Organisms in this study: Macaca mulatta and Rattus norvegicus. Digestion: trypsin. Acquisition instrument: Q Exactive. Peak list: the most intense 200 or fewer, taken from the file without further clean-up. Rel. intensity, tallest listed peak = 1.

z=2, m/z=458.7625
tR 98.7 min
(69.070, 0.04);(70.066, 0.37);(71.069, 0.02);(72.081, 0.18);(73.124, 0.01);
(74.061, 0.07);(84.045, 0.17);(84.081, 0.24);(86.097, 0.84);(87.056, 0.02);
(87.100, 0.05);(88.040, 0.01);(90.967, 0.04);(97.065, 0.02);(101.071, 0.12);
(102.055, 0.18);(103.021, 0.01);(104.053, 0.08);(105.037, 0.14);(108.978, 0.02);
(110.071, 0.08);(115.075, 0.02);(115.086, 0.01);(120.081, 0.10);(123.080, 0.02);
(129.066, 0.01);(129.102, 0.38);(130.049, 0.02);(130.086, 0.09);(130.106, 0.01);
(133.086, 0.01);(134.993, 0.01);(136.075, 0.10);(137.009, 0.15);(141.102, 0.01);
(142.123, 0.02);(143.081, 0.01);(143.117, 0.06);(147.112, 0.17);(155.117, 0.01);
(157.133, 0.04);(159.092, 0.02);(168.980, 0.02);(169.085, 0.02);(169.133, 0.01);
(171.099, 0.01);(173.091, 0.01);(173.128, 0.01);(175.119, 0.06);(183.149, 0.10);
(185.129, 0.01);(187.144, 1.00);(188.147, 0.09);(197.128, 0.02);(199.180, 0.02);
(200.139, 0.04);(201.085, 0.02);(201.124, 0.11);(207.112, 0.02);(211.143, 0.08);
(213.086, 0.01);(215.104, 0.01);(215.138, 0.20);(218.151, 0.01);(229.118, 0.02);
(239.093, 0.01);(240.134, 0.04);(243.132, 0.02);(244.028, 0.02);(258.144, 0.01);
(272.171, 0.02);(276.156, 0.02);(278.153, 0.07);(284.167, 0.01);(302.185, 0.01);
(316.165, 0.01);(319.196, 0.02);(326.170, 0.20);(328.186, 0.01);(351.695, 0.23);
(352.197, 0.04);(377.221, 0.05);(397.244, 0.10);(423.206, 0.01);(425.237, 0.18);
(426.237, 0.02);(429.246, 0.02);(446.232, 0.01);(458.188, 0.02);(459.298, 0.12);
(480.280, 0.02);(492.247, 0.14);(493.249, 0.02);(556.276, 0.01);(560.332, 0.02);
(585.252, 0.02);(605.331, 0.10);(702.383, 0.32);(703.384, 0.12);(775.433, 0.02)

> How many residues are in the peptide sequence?
8 residues in total.

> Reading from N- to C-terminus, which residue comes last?
Lysine [K].

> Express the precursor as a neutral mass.
915.510 Da, obtained as 2 × (m/z − 1.00728).

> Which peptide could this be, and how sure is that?
TLPLDVMK, firm, 99%

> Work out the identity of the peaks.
[(147.11, "y1+ +K"), (278.15, "y2+ +M"), (377.22, "y3+ +V"), (492.25, "y4+ +D"), (605.33, "y5+ +L"), (702.38, "y6+ +P"), (351.70, "y6++"), (215.14, "b2+ +TL"), (129.10, "y1-H2O+"), (130.09, "y1-NH3+"), (197.13, "b2-H2O+"), (74.06, "a1+"), (187.14, "a2+"), (183.15, "LP-CO internal"), (201.12, "LD-CO internal"), (211.14, "LP internal"), (229.12, "LD internal"), (326.17, "PLD internal"), (328.19, "LDV internal"), (425.24, "PLDV internal"), (556.28, "PLDVM internal"), (70.07, "imm(P)"), (72.08, "imm(V)"), (84.08, "imm(K-NH3)"), (86.10, "imm(L/I)"), (88.04, "imm(D)"), (104.05, "imm(M)"), (71.07, "imm(P) isotope"), (87.10, "imm(L/I) isotope"), (130.11, "y1-H2O+ isotope"), (188.15, "a2+ isotope"), (352.20, "y6++ isotope"), (426.24, "PLDV internal isotope"), (493.25, "y4+ isotope"), (703.38, "y6+ isotope")]

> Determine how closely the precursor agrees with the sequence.
The error is +0.6 ppm relative to the theoretical m/z of 458.7622.

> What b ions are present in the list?
b2.